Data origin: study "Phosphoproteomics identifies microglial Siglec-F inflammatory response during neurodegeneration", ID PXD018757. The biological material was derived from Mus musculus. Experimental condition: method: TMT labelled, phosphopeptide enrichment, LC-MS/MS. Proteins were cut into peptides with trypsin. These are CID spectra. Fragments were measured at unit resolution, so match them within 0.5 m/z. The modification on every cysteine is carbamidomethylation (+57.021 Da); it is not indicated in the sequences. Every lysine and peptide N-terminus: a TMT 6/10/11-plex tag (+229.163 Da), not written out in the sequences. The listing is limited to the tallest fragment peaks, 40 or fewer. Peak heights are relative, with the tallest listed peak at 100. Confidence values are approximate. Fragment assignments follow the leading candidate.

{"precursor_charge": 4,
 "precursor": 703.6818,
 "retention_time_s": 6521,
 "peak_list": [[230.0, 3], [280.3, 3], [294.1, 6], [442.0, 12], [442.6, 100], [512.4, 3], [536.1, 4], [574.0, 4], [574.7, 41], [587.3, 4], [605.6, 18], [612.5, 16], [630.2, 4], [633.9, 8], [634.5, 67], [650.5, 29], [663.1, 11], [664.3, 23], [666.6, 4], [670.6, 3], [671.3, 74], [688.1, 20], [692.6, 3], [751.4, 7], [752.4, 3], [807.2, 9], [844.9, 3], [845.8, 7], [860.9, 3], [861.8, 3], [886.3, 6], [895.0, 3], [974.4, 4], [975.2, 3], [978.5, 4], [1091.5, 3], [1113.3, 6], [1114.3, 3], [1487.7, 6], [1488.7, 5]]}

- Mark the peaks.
  y4: 751.4
y6: 978.5
y7: 1091.5
y11: 1487.7
y16²⁺: 1113.3
b1: 587.3
b1²⁺: 294.1
b5²⁺: 605.6
b6²⁺: 663.1
b6³⁺: 442.6
b8³⁺: 512.4
b9³⁺: 536.1
b10²⁺: 860.9
b10³⁺: 574.7
b11³⁺: 612.5
b12²⁺: 974.4
b12³⁺: 650.5
b13³⁺: 688.1
b14³⁺: 807.2
y4+i: 752.4
y11+i: 1488.7

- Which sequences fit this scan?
  1. KPPAKDPLADLNIKDFL (99%)